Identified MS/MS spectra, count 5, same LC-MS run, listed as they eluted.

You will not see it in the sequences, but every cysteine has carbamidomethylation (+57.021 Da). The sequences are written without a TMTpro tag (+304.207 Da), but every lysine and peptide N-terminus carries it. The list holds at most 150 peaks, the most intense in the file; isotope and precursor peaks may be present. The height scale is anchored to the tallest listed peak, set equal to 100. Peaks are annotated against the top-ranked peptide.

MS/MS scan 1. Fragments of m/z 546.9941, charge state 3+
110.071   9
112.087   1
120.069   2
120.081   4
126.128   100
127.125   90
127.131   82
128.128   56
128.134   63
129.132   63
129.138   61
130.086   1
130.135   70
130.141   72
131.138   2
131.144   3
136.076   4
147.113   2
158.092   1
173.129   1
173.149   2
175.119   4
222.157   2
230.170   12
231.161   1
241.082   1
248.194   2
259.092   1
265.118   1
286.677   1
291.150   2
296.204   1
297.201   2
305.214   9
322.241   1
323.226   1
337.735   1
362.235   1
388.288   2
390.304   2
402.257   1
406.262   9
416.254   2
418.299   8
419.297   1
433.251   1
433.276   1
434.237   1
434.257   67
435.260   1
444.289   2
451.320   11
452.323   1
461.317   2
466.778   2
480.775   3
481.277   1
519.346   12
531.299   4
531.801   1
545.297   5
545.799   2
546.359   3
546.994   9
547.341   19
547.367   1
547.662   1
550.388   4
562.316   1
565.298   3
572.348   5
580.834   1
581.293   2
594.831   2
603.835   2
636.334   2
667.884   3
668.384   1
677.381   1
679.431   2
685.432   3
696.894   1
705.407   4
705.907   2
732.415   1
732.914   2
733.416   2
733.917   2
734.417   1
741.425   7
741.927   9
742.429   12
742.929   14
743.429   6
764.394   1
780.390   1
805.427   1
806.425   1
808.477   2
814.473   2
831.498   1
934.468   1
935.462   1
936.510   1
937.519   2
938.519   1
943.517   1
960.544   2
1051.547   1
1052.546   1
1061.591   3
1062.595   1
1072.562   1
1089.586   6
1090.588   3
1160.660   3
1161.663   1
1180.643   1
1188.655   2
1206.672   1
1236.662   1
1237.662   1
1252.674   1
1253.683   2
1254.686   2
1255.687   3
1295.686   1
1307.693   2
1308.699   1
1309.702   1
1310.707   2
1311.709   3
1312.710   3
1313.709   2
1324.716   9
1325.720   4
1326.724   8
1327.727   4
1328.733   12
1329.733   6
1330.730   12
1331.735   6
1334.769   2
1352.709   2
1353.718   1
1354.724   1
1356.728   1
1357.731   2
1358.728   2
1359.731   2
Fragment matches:
y1	451.320
y2	550.388
y3	679.431
y4	808.477
y5	937.519
b1	461.317
b1++	231.161
b4	831.498
b4++	416.254
b5	960.544
b5++	480.775
b6	1089.586
b6++	545.297
b7	1188.655
b7++	594.831
y7-H2O++	580.834
b2-NH3	572.348
b2-NH3++	286.677
b3-NH3	685.432
b4-NH3	814.473
b5-NH3	943.517
b6-NH3	1072.562
a6	1061.591
a7	1160.660
precursor+++	546.994
R-NH3 immonium	112.087
tag ion	305.214
reporter	126.128
reporter	127.125
reporter	127.131
reporter	128.128
reporter	128.134
reporter	129.132
reporter	129.138
reporter	130.135
reporter	130.141
reporter	131.138
reporter	131.144
y1 isotope	452.323
b5++ isotope	481.277
b6++ isotope	545.799
y5 isotope	938.519
a6 isotope	1062.595
b6 isotope	1090.588
a7 isotope	1161.663
Match: RQLEEEVK
Estimated probability: 0.99
Precursor error: +0.4 ppm | Intensity explained: 66% | Cleavages seen: 6 of 7 | Residues whose order the peaks leave open: Q2-L3

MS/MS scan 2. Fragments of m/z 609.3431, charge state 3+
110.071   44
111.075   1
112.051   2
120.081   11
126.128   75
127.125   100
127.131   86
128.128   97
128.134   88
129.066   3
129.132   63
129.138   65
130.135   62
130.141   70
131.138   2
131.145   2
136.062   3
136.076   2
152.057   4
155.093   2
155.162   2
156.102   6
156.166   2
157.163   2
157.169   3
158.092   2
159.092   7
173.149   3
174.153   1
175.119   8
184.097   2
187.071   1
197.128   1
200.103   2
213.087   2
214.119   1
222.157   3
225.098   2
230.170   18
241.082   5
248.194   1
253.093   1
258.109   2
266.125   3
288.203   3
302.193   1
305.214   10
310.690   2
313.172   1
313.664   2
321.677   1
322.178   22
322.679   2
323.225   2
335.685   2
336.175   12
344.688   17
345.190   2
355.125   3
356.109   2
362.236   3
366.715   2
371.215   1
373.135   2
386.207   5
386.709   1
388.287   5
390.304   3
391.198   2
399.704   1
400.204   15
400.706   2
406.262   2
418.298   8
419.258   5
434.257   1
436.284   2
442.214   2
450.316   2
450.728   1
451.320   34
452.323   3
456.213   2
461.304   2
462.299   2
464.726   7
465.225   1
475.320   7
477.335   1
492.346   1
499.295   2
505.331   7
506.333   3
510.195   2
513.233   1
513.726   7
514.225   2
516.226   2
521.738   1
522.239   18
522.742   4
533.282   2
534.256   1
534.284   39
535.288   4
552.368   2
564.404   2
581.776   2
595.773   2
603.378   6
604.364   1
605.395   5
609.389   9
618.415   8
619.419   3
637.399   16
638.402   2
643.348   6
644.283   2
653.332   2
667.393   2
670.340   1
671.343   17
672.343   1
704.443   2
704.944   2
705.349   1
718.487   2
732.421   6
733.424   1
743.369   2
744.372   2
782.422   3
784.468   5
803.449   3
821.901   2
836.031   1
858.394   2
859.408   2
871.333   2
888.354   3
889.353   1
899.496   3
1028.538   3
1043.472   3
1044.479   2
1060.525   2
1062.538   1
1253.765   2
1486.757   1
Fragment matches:
y1	451.320
y2	552.368
y3	667.393
y4	782.422
b1	362.236
b2	475.320
b3	603.378
b4	732.421
tag ion	305.214
reporter	126.128
reporter	127.125
reporter	127.131
reporter	128.128
reporter	128.134
reporter	129.132
reporter	129.138
reporter	130.135
reporter	130.141
reporter	131.138
reporter	131.145
y1 isotope	452.323
b4 isotope	733.424
Match: GLQEAQLDDTK
Estimated probability: 0.90
Precursor error: -0.2 ppm | Intensity explained: 60% | Cleavages seen: 8 of 10 | Residues whose order the peaks leave open: A5-L7
Further peaks fit a co-eluting peptide: NDHQEDFWK [z=3] - b2 534.284, y2 637.399, b3 671.343, y3 784.468, y4 899.496, y5 1028.538, b6 1043.472

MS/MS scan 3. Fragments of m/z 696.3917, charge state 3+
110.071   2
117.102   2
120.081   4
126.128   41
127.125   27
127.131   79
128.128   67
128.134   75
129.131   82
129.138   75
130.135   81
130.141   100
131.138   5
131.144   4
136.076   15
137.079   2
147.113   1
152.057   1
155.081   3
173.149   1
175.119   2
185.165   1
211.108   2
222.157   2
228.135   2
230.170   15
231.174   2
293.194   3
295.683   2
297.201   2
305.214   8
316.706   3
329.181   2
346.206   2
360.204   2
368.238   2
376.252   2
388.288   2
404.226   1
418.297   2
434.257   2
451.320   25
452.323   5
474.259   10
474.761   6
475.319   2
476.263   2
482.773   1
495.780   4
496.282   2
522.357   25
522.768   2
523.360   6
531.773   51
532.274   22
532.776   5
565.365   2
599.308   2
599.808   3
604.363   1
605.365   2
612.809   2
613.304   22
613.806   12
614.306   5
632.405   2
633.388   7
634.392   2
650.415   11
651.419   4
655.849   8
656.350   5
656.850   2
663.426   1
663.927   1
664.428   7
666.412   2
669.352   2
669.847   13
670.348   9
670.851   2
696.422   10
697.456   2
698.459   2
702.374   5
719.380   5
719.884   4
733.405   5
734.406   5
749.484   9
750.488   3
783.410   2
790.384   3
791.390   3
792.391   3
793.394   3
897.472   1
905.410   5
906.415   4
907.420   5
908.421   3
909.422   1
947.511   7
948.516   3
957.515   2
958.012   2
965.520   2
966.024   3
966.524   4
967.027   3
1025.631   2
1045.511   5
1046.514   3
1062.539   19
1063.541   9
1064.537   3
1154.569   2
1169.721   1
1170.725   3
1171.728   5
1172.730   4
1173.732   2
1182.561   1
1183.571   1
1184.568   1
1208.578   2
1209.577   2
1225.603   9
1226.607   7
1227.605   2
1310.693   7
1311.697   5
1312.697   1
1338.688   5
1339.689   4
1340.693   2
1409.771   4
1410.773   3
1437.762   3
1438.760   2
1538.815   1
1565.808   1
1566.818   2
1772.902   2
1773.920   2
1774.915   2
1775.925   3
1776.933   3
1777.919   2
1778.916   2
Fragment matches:
y1	451.320
y2	522.357
y3	650.415
y4	749.484
y6	1025.631
b1	434.257
b2++	295.683
b3++	360.204
b5	947.511
b5++	474.259
b6	1062.539
b6++	531.773
b7	1225.603
b7++	613.304
b8	1338.688
b8++	669.847
b9	1437.762
b9++	719.380
b10	1565.808
b10++	783.410
y3-H2O	632.405
y3-NH3	633.388
b3-NH3	702.374
b6-NH3	1045.511
b6-H2O++	522.768
b7-NH3	1208.578
a8	1310.693
internal-VQ	228.135
Y immonium	136.076
tag ion	305.214
reporter	126.128
reporter	127.125
reporter	127.131
reporter	128.128
reporter	128.134
reporter	129.131
reporter	129.138
reporter	130.135
reporter	130.141
reporter	131.138
reporter	131.144
Y immonium isotope	137.079
y1 isotope	452.323
b5++ isotope	474.761
y2 isotope	523.360
b6++ isotope	532.274
b6++ 2nd isotope	532.776
b7++ isotope	613.806
b7++ 2nd isotope	614.306
y3-NH3 isotope	634.392
y3 isotope	651.419
b8++ isotope	670.348
b8++ 2nd isotope	670.851
b9++ isotope	719.884
y4 isotope	750.488
b5 isotope	948.516
b6-NH3 isotope	1046.514
b6 isotope	1063.541
b6 2nd isotope	1064.537
b7-NH3 isotope	1209.577
b7 isotope	1226.607
b7 2nd isotope	1227.605
a8 isotope	1311.697
a8 2nd isotope	1312.697
b8 isotope	1339.689
b8 2nd isotope	1340.693
b9 isotope	1438.760
b10 isotope	1566.818
Match: EREIDDYIVQAK
Estimated probability: 0.99
Precursor error: -1.1 ppm | Intensity explained: 82% | Cleavages seen: 10 of 11 | Residues whose order the peaks leave open: I4-D5

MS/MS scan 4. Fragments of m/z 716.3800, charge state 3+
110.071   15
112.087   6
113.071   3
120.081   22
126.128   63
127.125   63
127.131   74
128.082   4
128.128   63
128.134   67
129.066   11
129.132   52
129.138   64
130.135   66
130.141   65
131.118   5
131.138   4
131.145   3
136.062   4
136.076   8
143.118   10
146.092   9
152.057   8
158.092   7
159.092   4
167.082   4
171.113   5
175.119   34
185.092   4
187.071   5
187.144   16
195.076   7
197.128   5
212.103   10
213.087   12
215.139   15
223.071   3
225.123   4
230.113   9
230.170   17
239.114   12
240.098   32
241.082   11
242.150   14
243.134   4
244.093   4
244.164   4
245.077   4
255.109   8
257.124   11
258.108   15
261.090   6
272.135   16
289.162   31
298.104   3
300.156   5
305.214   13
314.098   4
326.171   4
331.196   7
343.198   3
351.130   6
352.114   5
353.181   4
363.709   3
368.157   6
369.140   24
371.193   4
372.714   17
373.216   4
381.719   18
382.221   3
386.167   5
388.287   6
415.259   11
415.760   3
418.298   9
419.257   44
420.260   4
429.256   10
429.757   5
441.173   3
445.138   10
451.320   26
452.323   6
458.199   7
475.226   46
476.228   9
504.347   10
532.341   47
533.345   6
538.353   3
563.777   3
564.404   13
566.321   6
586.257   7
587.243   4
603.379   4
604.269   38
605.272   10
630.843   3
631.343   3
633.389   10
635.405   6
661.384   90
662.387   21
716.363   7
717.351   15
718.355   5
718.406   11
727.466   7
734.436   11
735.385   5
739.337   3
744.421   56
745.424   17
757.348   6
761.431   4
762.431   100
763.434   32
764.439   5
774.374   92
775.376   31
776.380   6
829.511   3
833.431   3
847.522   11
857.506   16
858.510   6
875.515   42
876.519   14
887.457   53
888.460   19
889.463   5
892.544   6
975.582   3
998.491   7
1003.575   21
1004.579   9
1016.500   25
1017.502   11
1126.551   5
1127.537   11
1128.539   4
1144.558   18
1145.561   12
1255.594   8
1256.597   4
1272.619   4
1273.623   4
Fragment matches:
y1	175.119
y2	289.162
y4	475.226
y5	604.269
y7	774.374
y8	887.457
y9	1016.500
y10	1144.558
y11	1272.619
b1	419.257
b2	532.341
b3	661.384
b4	762.431
b5	875.515
b6	1003.575
y1-NH3	158.092
y2-NH3	272.135
y4-NH3	458.199
y5-H2O	586.257
y5-NH3	587.243
y7-NH3	757.348
y9-H2O	998.491
y10-H2O	1126.551
y10-NH3	1127.537
y10-H2O++	563.777
y11-NH3	1255.594
b4-H2O	744.421
b5-H2O	857.506
a2	504.347
a3	633.389
a4	734.436
a5	847.522
a6	975.582
internal-LG-CO	143.118
internal-LG	171.113
internal-EG	187.071
internal-TL-CO	187.144
internal-TL-H2O	197.128
internal-TL	215.139
internal-LE-H2O	225.123
internal-QE-CO	230.113
internal-QE-H2O	240.098
internal-LQ	242.150
internal-LE	243.134
internal-EN	244.093
internal-QQ	257.124
internal-QE	258.108
internal-ELG	300.156
internal-TLQ	343.198
internal-QEL-H2O	353.181
internal-QQE-H2O	368.157
internal-QEL	371.193
internal-QQE	386.167
R-NH3 immonium	112.087
tag ion	305.214
reporter	126.128
reporter	127.125
reporter	127.131
reporter	128.128
reporter	128.134
reporter	129.132
reporter	129.138
reporter	130.135
reporter	130.141
reporter	131.138
reporter	131.145
b1 isotope	420.260
y4 isotope	476.228
b2 isotope	533.345
y5 isotope	605.272
b3 isotope	662.387
b4-H2O isotope	745.424
b4 isotope	763.434
b4 2nd isotope	764.439
y7 isotope	775.376
y7 2nd isotope	776.380
b5-H2O isotope	858.510
b5 isotope	876.519
y8 isotope	888.460
y8 2nd isotope	889.463
b6 isotope	1004.579
y9 isotope	1017.502
y10-NH3 isotope	1128.539
y10 isotope	1145.561
y11-NH3 isotope	1256.597
y11 isotope	1273.623
Match: NLETLQQELGIEGENR
Estimated probability: 0.99
Precursor error: -0.4 ppm | Intensity explained: 79% | Cleavages seen: 13 of 15 | Residues whose order the peaks leave open: G10-I11, G13-E14

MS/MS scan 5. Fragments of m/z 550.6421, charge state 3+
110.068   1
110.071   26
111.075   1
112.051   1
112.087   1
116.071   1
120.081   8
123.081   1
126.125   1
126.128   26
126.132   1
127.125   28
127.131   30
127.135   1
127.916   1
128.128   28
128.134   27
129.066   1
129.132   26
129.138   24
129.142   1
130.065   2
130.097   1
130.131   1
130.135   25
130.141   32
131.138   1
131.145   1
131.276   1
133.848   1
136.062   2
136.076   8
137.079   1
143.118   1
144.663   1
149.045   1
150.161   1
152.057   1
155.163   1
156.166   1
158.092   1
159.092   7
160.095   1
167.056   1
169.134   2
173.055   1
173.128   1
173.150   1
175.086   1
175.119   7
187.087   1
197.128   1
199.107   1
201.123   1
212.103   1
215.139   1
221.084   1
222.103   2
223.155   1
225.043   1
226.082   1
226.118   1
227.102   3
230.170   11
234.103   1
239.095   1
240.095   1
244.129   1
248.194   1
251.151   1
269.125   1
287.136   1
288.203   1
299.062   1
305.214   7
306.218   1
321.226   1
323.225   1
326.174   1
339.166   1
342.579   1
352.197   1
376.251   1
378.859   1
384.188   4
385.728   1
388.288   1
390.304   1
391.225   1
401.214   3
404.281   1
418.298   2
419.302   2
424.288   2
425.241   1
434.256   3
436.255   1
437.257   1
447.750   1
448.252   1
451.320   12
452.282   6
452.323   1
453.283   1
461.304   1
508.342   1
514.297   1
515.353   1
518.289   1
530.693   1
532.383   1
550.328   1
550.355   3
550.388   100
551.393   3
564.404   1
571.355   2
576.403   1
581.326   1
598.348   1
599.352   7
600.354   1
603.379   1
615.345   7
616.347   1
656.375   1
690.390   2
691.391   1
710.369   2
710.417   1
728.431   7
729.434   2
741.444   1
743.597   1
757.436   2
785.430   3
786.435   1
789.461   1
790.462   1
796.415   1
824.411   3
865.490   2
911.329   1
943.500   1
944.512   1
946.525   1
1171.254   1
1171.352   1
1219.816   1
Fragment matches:
y1	175.119
y3	401.214
y4	514.297
y5	615.345
y6	728.431
y7	865.490
b1	452.282
b2	599.352
b3	785.430
b5++	518.289
y1-NH3	158.092
y2-NH3	287.136
y3-NH3	384.188
y6-H2O	710.417
a1	424.288
a2	571.355
a3	757.436
internal-LT-H2O	197.128
internal-PE-CO	199.107
internal-LT	215.139
internal-HL-CO	223.155
internal-PE	227.102
internal-HL	251.151
internal-HLT	352.197
H immonium	110.071
R-NH3 immonium	112.087
F immonium	120.081
W immonium	159.092
tag ion	305.214
reporter	126.125
reporter	126.128
reporter	126.132
reporter	127.125
reporter	127.131
reporter	127.135
reporter	128.128
reporter	128.134
reporter	129.132
reporter	129.138
reporter	129.142
reporter	130.131
reporter	130.135
reporter	130.141
reporter	131.138
reporter	131.145
H immonium isotope	111.075
W immonium isotope	160.095
tag ion isotope	306.218
b1 isotope	453.283
b2 isotope	600.354
y5 isotope	616.347
y6 isotope	729.434
b3 isotope	786.435
Match: FFWHLTLPER
Estimated probability: 0.99
Precursor error: -0.3 ppm | Intensity explained: 63% | Cleavages seen: 8 of 9 | Residues whose order the peaks leave open: P8-E9

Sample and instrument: In terms of species, the sample is from Homo sapiens. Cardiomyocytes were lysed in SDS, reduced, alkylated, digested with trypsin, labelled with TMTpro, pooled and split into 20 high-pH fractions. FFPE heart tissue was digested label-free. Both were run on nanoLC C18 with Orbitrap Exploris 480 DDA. The digest was prepared with trypsin. The mass spectrometer used was Orbitrap Exploris 480, with HCD as the fragmentation method.